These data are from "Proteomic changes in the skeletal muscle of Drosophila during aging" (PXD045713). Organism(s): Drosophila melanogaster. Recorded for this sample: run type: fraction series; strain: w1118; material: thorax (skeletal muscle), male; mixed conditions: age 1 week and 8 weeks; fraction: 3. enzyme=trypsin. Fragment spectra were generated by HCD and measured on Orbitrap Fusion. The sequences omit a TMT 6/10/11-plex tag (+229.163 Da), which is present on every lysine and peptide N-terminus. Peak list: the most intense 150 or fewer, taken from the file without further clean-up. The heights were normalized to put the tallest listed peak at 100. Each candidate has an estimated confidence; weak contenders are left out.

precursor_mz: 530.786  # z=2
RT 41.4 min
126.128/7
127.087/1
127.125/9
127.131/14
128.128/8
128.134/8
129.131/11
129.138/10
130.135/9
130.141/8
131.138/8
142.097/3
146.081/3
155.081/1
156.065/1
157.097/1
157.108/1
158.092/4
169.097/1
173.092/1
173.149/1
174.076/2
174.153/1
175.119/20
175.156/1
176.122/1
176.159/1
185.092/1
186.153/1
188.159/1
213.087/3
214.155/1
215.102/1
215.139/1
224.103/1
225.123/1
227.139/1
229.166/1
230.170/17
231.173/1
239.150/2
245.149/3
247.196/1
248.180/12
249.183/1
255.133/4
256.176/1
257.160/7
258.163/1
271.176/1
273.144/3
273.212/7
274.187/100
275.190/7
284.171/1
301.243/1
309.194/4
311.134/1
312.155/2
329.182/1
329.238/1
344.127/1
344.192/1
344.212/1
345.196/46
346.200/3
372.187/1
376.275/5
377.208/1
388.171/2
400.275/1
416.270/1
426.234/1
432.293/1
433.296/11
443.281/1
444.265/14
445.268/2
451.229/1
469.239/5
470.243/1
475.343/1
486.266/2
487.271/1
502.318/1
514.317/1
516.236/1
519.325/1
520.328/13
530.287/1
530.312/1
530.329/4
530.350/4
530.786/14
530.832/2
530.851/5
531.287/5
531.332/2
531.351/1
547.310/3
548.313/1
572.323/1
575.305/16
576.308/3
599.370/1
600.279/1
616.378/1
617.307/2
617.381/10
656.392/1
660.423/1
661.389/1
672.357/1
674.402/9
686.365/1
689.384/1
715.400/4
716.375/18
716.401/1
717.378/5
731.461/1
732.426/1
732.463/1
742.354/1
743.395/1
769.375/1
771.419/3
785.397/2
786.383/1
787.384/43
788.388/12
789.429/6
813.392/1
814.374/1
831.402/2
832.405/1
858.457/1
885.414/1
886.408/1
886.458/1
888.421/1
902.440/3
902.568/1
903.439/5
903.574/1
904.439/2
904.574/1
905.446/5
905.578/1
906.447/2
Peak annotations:
  274.19 y2
  345.20 b1
  787.38 b5
  175.12 y1
  716.38 y6
  230.17 tag ion
  575.31 b3
  127.13 tag reporter
  444.27 b2
  530.79 parent++
  788.39 b5 iso1
  129.13 tag reporter
  129.14 tag reporter
  130.14 tag reporter
  127.13 tag reporter
  128.13 tag reporter
  131.14 tag reporter
  130.14 tag reporter
  128.13 tag reporter
  126.13 tag reporter
  275.19 y2 iso1
  257.16 y2-NH3
  531.29 parent++ iso1
  717.38 y6 iso1
  469.24 y4-NH3
  158.09 y1-NH3
  346.20 b1 iso1
  213.09 int. PD
  547.31 a3
  576.31 b3 iso1
  486.27 y4
  445.27 b2 iso1
  312.16 int. PDV
  617.31 y5
  416.27 a2
  231.17 tag ion iso1
  672.36 b4
  185.09 int. PD-CO
  344.13 int. MPD
  256.18 y2-H2O
  176.12 y1 iso1
  886.46 b6
  372.19 y3-NH3
  470.24 y4-NH3 iso1
  157.11 y1-H2O
  769.38 b5-H2O
  600.28 y5-NH3
  548.31 a3 iso1
  858.46 a6
  487.27 y4 iso1
  258.16 y2-NH3 iso1
  215.10 int. DV
Candidates, best first:
* DVMPDVR (99%)
Explained intensity: 70%
Bond coverage: 6 of 6
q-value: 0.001
Taxon: Drosophila melanogaster
Precursor neutral mass: 1059.557 Da
Residues the ladder does not order: none